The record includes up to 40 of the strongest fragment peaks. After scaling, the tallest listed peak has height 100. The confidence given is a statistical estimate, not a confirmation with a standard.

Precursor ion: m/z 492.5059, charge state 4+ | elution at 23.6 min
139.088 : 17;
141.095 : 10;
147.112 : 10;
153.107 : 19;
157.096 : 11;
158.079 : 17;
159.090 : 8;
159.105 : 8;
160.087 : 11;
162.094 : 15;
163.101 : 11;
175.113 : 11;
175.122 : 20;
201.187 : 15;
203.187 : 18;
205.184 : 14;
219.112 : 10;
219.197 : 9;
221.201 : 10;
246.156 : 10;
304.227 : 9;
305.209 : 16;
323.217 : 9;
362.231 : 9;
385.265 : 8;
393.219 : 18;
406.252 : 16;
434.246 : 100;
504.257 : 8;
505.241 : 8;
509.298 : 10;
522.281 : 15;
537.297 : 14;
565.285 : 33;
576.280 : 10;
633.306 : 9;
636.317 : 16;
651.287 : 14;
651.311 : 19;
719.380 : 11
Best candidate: [iTRAQ8plex]-EMATM[Oxidation]K[iTRAQ8plex]EEFAR - 0.50; or [iTRAQ8plex]-EM[Oxidation]ATMK[iTRAQ8plex]EEFAR - 0.50
The fragments leave the site open.
Annotation for the leading candidate: 175.122 = y1+, 246.156 = y2+, 393.219 = y3+, 504.257 = y4-H2O+, 505.241 = y4-NH3+, 537.297 = a2+, 565.285 = b2+, 633.306 = y5-H2O+, 651.311 = y5+, 719.380 = b4-H2O+

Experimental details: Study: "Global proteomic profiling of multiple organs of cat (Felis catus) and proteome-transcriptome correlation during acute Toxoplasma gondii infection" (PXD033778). Organism(s): Felis catus. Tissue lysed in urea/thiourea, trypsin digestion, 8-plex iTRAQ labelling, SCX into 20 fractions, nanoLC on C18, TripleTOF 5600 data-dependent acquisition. Sample conditions: time: 7 days post-infection. Proteolytic enzyme: trypsin. The instrument was TripleTOF 5600.